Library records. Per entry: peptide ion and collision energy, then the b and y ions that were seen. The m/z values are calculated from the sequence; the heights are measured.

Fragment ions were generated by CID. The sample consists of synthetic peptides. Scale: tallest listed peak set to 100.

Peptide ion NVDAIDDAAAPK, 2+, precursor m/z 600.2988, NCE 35
214.1186 18 b2
244.1656 19 y2
315.2027 15 y3
329.1456 9 b3
386.2398 3 y4
400.1827 17 b4
400.7111 2 y8²⁺
457.2769 3 y5
493.7431 1 y10²⁺
513.2667 17 b5
543.2773 3 y11²⁺
572.3038 8 y6
628.2937 3 b6
687.3308 44 y7
743.3206 2 b7
800.4149 31 y8
814.3577 2 b8
871.4520 17 y9
885.3948 17 b9
956.4319 28 b10
986.4789 100 y10

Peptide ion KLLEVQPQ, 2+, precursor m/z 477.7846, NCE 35
147.0764 5 y1
242.1863 2 b2
244.1292 88 y2
355.2704 20 b3
356.2236 4 b6²⁺
372.1878 35 y3
404.7500 7 b7²⁺
471.2562 1 y4
484.3130 4 b4
583.3813 56 b5
600.2988 8 y5
711.4399 100 b6
713.3828 5 y6
808.4927 3 b7

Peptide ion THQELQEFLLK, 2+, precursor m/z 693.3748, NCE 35
239.1139 32 b2
260.1969 4 y2
367.1725 11 b3
373.2809 4 y3
496.2150 8 b4
507.2380 4 b8²⁺
520.3494 13 y4
563.7800 5 b9²⁺
574.3215 2 y9²⁺
609.2991 9 b5
642.8510 34 y10²⁺
649.3920 10 y5
737.3577 6 b6
777.4505 14 y6
866.4003 11 b7
890.5346 20 y7
1013.4687 10 b8
1019.5771 40 y8
1126.5527 16 b9
1147.6357 100 y9
1239.6368 12 b10

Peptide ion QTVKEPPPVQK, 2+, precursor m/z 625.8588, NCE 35
230.1135 4 b2
275.1714 5 y2
329.1819 3 b3
333.2027 2 y6²⁺
374.2398 2 y3
397.7240 2 y7²⁺
439.2425 6 b8²⁺
457.2769 4 b4
461.7715 4 y8²⁺
471.2926 7 y4
488.7767 4 b9²⁺
511.3057 13 y9²⁺
552.8060 14 b10²⁺
561.8295 11 y10²⁺
568.3453 24 y5
586.3195 19 b5
665.3981 100 y6
683.3723 1 b6
780.4250 2 b7
794.4407 18 y7
877.4778 1 b8
922.5356 15 y8
976.5462 8 b9
1021.6041 6 y9
1104.6047 7 b10
1122.6517 4 y10

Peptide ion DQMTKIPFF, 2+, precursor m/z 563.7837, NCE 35
166.0863 4 y1
244.0928 25 b2
313.1547 6 y2
375.1333 8 b3
376.7207 2 y6²⁺
407.7100 4 b7²⁺
410.2074 92 y3
442.2409 1 y7²⁺
476.1810 11 b4
481.2442 29 b8²⁺
506.2702 4 y8²⁺
523.2915 14 y4
604.2759 13 b5
651.3865 13 y5
717.3600 100 b6
752.4341 34 y6
814.4128 5 b7
883.4746 48 y7
961.4811 27 b8

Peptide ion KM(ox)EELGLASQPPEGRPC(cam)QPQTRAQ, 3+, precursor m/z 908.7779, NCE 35
647.3069 3 b5
649.8228 26 y11²⁺
700.3737 3 y6
762.8704 7 y13²⁺
811.3968 100 y14²⁺
817.4124 5 b7
820.4091 3 b15²⁺
868.9354 3 b16²⁺
875.4261 12 y15²⁺
888.4495 78 b8
918.9421 29 y16²⁺
954.4607 48 y17²⁺
975.4816 3 b9
1011.0027 19 y18²⁺
1012.9800 2 b18²⁺
1039.5134 78 y19²⁺
1085.5156 9 y9
1096.0554 34 y20²⁺
1103.5402 12 b10
1160.5768 17 y21²⁺
1225.0980 34 y22²⁺
1298.6382 26 y11
1426.6882 3 b13

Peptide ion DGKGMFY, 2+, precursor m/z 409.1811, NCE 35
182.0812 56 y1
301.1506 2 b3
318.6441 2 b6²⁺
329.1496 28 y2
489.2126 27 b5
517.2115 3 y4
636.2810 100 b6
645.3065 3 y5

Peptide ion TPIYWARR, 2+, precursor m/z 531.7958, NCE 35
175.1190 64 y1
199.1077 12 b2
294.6719 25 y4²⁺
312.1918 28 b3
331.2201 6 y2
376.2036 36 y5²⁺
402.2572 19 y3
432.7456 38 y6²⁺
444.7400 8 b7²⁺
475.2551 28 b4
481.2720 100 y7²⁺
588.3365 36 y4
661.3344 6 b5
732.3715 8 b6
751.3998 42 y5
864.4839 9 y6
888.4727 82 b7

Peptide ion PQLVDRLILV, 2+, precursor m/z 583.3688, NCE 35
226.1186 11 b2
231.1703 11 y2
339.2027 7 b3
355.2032 4 b6²⁺
411.7452 16 b7²⁺
438.2711 4 b4
457.3384 1 y4
468.2873 69 b8²⁺
524.8293 100 b9²⁺
534.8424 6 y9²⁺
553.2980 8 b5
613.4396 4 y5
709.3992 5 b6
728.4665 7 y6
822.4832 11 b7
827.5349 13 y7
935.5673 41 b8
940.6190 25 y8
1048.6514 3 b9